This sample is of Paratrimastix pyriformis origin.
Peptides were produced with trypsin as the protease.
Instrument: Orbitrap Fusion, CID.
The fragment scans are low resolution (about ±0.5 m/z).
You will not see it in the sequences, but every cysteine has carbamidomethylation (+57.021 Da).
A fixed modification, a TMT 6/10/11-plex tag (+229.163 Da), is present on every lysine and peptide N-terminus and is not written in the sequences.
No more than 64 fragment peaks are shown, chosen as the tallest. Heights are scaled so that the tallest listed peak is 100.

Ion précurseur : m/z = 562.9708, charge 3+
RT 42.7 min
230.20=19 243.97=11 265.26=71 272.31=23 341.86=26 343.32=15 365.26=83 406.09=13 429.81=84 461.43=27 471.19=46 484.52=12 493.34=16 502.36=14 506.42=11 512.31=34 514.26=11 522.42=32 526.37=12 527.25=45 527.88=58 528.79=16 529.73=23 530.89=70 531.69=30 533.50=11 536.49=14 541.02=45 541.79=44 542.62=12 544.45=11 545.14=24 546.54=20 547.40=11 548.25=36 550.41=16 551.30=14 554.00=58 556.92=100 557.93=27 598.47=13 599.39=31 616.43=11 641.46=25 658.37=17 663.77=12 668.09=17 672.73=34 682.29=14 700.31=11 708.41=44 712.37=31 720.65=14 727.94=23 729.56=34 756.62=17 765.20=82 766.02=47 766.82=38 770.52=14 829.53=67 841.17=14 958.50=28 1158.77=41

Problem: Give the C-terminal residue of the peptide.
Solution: Arginine, written R.

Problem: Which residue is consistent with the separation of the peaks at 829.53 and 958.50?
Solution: Measured gap 128.97 versus residue mass 129.04: a match to glutamate (E).

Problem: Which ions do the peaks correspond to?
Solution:
mz,ion
272.31,y2 +PR
265.26,y4(2+) +TR
658.37,y5 +E
729.56,y6 +A
365.26,y6(2+)
243.97,y6(3+)
429.81,y7(2+) +E
545.14,y9(2+) +TE
672.73,y11(2+) +QQ
343.32,b1 +I
599.39,b3 +QQ
829.53,b5 +TE
958.50,b6 +E
1158.77,b8 +AE
708.41,b10(2+) +TR
641.46,y5-NH3
506.42,b7-H2O(2+)
471.19,b2 or b6-H2O(2+)

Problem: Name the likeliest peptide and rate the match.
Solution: IQQTEEAETRPR, probability 0.99

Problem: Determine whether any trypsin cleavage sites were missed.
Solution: Missed cleavages: none.

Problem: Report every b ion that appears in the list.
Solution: b1, b3, b5, b6, b8 and b10.

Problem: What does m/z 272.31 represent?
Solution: Assignment for m/z 272.31: y2, i.e. the last 2 residues (PR), charge 1+.